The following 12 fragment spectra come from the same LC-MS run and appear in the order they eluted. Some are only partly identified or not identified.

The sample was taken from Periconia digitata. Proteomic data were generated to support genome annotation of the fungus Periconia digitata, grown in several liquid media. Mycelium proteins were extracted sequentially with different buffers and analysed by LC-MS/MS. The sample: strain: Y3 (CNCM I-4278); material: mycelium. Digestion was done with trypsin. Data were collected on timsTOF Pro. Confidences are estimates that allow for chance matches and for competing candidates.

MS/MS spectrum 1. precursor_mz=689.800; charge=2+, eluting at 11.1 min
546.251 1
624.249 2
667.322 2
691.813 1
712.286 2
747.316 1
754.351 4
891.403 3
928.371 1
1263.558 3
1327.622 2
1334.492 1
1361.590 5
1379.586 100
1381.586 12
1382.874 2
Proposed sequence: DTAAEHSTMPYR, probability 0.90
Assignments: 546.251 y9++, 667.322 y5+, 712.286 b7+, 754.351 y6+, 891.403 y7+, 1263.558 y11+

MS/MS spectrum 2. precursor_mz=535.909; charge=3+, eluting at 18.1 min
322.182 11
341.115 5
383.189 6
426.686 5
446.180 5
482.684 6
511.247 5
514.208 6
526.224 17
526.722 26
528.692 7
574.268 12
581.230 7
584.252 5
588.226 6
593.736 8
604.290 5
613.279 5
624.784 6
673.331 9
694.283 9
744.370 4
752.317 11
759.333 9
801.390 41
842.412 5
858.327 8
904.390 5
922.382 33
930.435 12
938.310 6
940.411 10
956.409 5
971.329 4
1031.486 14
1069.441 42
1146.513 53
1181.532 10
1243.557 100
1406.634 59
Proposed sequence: AQYPDTEGAVHDFR, probability 0.99
Assignments: 322.182 y2+, 574.268 y4+, 613.279 y11-H2O++, 673.331 y5+, 744.370 y6+, 759.333 y13-NH3++, 801.390 y7+, 930.435 y8+, 1031.486 y9+, 1146.513 y10+, 1243.557 y11+, 1406.634 y12+

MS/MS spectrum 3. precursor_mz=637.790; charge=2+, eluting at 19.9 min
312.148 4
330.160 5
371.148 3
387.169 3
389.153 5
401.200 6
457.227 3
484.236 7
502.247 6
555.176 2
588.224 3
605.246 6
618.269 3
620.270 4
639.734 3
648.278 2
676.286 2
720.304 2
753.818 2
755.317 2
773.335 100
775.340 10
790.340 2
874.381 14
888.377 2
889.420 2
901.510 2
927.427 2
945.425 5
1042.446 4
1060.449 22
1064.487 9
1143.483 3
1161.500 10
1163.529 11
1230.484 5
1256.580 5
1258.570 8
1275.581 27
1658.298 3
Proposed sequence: ITDATPAC(cam)FAAH, probability 0.99
Assignments: 312.148 b3-H2O+, 330.160 b3+, 387.169 y7++, 401.200 b4+, 484.236 b5-H2O+, 502.247 b5+, 605.246 y5+, 618.269 int. PAC(cam)FAA, 676.286 y6+, 773.335 y7+, 874.381 y8+, 927.427 y9-H2O+, 945.425 y9+, 1042.446 y10-H2O+, 1060.449 y10+, 1143.483 y11-H2O+, 1161.500 y11+

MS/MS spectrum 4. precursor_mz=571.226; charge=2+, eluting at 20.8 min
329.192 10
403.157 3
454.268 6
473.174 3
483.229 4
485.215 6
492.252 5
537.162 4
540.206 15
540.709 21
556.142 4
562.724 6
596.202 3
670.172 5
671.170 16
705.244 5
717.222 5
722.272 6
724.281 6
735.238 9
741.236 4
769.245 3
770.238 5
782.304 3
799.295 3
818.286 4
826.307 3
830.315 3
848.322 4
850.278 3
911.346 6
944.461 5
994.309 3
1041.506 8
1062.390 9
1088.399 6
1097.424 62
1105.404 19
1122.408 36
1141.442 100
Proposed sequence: not identified

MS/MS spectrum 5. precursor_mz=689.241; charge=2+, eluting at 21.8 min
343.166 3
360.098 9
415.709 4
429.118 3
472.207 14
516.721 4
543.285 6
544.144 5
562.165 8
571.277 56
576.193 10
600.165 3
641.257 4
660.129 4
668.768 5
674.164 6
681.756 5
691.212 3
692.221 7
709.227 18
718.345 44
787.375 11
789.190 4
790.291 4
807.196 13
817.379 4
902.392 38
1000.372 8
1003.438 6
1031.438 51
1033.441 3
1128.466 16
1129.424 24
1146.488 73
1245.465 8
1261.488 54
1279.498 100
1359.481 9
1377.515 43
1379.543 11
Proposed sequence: RGEEVFS(ph)DEDD, probability 0.98
Assignments: 343.166 b3+, 360.098 y3-H2O+, 472.207 b4+, 543.285 a5+, 562.165 y5-H3PO4+, 571.277 b5+, 660.129 y5+, 709.227 y6-H3PO4+, 718.345 b6+, 787.375 b7-H3PO4+, 789.190 y6-H2O+, 807.196 y6+, 902.392 b8-H3PO4+, 1000.372 b8+, 1031.438 b9-H3PO4+, 1129.424 b9+

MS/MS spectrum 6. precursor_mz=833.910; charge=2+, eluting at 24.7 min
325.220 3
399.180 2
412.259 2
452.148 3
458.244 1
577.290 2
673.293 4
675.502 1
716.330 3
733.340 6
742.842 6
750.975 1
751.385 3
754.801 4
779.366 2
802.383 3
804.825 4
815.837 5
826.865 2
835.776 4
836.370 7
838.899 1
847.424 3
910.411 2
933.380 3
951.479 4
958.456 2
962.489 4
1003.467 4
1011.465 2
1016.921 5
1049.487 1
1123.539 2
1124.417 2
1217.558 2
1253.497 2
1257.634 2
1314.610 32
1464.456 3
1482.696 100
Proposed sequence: ALPAPVDSNPESDLNK, probability 0.90
Assignments: 733.340 y14-NH3++, 751.385 b8+, 802.383 y7+, 847.424 b9-H2O+, 962.489 b10+, 1003.467 y9+, 1217.558 y11+, 1314.610 y12+, 1482.696 y14+

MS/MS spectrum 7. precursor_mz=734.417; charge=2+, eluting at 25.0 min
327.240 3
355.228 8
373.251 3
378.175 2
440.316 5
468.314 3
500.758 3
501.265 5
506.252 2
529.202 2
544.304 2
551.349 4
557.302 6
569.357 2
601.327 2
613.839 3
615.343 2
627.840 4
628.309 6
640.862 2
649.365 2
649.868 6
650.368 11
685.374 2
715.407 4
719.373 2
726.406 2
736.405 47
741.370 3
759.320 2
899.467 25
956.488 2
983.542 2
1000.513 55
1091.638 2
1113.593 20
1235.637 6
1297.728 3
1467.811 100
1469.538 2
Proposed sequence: VAALITYPHEVVR, probability 0.99
Assignments: 355.228 b4+, 373.251 y3+, 440.316 a5+, 468.314 b5+, 500.758 y8++, 551.349 b6-H2O+, 557.302 y9++, 569.357 b6+, 613.839 y10++, 640.862 y11-NH3++, 649.365 y11++, 719.373 y6-NH3+, 736.405 y6+, 899.467 y7+, 1000.513 y8+, 1113.593 y9+, 1297.728 y11+, 1467.811 p+

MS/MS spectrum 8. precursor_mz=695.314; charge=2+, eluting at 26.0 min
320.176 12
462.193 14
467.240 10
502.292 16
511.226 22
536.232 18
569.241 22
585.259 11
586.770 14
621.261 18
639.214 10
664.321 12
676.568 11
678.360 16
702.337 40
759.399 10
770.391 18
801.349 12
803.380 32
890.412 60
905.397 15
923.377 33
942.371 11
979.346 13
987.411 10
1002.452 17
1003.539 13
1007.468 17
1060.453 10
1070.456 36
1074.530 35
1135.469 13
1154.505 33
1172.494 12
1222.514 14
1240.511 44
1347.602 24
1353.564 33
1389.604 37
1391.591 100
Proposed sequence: NASHTPEADFTSL, probability 0.55; or other, probability 0.45
Assignments: 320.176 y3+, 462.193 b9++, 467.240 y4+, 511.226 b5+, 621.261 b12-NH3++, 923.377 b9+, 1070.456 b10+, 1240.511 b12-H2O+

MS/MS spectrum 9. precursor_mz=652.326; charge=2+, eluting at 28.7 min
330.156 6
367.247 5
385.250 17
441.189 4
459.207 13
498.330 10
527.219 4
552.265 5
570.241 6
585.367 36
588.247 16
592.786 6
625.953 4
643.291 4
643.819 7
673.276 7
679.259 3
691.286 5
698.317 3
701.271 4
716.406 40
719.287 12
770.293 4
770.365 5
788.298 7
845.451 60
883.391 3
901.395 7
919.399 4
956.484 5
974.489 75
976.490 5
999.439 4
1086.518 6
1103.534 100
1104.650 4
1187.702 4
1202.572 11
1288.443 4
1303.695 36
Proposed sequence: TVEEEMSIPLR, probability 0.99
Assignments: 385.250 y3+, 441.189 b4-H2O+, 459.207 b4+, 498.330 y4+, 552.265 y9++, 570.241 b5-H2O+, 585.367 y5+, 588.247 b5+, 643.819 p-NH3++, 691.286 a6+, 701.271 b6-H2O+, 716.406 y6+, 719.287 b6+, 788.298 b7-H2O+, 845.451 y7+, 901.395 b8-H2O+, 919.399 b8+, 956.484 y8-H2O+, 974.489 y8+, 1086.518 y9-NH3+, 1103.534 y9+

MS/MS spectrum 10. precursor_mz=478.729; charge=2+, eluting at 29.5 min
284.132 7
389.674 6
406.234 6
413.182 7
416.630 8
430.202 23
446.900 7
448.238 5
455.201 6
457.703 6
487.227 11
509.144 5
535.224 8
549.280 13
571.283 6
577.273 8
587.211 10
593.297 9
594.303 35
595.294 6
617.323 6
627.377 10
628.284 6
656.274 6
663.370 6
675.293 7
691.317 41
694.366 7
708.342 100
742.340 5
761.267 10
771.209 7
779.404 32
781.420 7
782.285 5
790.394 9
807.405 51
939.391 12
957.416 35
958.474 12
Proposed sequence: KGFNFNVM, probability 0.45; or other, probability 0.55
Assignments: 430.202 b4-NH3+, 577.273 b5-NH3+, 594.303 b5+, 691.317 b6-NH3+, 708.342 b6+, 790.394 b7-NH3+, 807.405 b7+

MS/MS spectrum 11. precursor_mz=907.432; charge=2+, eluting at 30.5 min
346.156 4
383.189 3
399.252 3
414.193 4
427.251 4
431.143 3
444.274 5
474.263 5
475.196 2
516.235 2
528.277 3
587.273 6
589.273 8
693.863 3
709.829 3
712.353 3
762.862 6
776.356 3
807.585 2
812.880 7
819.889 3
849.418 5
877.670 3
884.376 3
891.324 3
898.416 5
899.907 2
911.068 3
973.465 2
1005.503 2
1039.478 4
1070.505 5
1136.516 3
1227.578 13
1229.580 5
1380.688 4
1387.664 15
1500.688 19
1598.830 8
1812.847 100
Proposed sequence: AEIIC(cam)PASDISEHISTA, probability 0.90
Assignments: 427.251 b4+, 528.277 y5+, 587.273 b5+, 898.416 p-H2O++, 1070.505 b10+, 1227.578 y12+, 1500.688 y14+

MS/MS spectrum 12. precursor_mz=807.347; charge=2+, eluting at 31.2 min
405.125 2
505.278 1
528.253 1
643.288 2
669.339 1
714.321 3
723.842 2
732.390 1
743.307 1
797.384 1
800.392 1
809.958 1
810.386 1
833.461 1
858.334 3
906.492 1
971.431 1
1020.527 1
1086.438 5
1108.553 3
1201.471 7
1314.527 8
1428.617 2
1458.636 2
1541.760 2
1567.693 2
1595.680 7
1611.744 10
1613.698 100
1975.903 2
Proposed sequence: ADLLDDLDDHYTAH, probability 0.90
Assignments: 643.288 b6+, 714.321 y12++, 743.307 y6+, 858.334 y7+, 971.431 y8+, 1086.438 y9+, 1201.471 y10+, 1458.636 b13+, 1613.698 p+